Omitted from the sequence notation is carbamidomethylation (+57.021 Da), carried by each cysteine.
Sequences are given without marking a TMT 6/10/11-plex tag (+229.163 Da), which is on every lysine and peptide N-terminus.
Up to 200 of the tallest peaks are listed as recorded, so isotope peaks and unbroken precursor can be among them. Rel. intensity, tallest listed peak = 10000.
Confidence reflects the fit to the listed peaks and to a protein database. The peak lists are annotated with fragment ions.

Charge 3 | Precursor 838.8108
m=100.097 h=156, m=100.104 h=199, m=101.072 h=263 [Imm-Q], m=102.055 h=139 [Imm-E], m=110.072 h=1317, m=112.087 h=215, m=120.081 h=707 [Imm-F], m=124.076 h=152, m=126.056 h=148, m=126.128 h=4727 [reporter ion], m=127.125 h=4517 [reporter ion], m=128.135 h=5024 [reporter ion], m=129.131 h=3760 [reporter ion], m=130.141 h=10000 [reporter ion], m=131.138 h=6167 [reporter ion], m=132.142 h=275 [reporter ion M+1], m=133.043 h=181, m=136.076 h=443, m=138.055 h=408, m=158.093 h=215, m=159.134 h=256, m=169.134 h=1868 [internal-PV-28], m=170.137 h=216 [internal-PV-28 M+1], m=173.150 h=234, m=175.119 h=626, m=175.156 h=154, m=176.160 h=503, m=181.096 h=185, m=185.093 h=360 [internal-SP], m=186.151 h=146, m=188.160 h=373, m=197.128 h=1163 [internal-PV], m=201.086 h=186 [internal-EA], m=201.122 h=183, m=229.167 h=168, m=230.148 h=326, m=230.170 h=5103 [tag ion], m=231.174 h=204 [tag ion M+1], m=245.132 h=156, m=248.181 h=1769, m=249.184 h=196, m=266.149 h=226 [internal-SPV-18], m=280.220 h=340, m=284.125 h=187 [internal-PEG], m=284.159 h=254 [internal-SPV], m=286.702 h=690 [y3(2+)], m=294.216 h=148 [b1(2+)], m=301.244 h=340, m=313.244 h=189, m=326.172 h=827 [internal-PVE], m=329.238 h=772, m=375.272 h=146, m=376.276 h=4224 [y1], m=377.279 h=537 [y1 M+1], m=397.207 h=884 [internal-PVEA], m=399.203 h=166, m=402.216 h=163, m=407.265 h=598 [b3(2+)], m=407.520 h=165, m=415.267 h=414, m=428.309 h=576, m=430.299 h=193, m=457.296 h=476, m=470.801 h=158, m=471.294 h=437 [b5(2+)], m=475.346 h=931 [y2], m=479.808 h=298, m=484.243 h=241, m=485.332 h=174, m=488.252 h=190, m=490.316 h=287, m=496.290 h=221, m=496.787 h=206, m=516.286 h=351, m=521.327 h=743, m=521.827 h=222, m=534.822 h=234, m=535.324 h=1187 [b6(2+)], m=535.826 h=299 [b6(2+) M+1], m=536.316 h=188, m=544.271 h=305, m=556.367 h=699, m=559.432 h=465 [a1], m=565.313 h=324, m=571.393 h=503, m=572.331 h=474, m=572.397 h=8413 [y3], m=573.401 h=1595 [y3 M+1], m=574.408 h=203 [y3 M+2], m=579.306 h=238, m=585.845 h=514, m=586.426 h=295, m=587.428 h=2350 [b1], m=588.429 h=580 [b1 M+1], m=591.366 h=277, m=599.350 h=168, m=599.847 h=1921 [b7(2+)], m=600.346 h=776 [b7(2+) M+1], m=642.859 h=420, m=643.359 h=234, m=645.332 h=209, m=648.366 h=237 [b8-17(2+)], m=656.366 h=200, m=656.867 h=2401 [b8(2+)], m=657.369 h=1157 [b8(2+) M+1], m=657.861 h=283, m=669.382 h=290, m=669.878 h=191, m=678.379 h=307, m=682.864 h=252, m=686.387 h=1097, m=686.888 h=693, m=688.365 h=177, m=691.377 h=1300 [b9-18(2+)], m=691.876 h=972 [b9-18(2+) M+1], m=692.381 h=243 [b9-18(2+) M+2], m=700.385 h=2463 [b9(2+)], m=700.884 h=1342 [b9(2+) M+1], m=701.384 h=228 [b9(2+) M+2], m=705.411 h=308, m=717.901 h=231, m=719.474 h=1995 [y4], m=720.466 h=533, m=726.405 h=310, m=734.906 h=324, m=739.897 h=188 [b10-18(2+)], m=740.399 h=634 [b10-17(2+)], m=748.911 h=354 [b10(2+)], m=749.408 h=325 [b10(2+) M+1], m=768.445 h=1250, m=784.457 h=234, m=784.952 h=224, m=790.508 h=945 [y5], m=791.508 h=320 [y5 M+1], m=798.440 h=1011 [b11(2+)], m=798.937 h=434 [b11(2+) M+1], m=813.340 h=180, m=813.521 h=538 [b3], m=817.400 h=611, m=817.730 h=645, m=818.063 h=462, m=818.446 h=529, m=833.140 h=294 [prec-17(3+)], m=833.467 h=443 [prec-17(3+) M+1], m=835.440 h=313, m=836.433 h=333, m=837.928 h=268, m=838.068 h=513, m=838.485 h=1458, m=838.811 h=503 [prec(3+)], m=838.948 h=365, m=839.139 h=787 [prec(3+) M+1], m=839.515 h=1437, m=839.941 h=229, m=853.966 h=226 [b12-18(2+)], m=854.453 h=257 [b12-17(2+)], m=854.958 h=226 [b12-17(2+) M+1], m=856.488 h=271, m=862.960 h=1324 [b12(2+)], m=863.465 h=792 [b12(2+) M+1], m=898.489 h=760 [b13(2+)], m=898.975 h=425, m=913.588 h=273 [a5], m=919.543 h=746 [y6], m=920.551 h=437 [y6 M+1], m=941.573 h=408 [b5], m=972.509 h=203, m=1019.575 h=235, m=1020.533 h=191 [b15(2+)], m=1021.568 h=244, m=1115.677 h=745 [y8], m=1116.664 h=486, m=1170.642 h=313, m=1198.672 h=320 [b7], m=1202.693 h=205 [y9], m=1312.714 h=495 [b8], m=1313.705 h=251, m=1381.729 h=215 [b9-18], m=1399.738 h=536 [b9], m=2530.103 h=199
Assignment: KPEGAQENSPVEAFPVK, 0.99
Chemical formula: C105[13C]12H187N24[15N]3O33; Calculated monoisotopic mass: 2513.4098 Da; Precursor mass error: +0.3 ppm; Matched intensity: 73%; Bonds covered: 14 of 16; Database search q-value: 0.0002; Precursor neutral mass: 2513.411 Da

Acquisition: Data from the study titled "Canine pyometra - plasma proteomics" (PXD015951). Sample species: Canis lupus familiaris. Experimental condition: material: blood plasma. Digestion: trypsin. Instrument: Q Exactive Plus.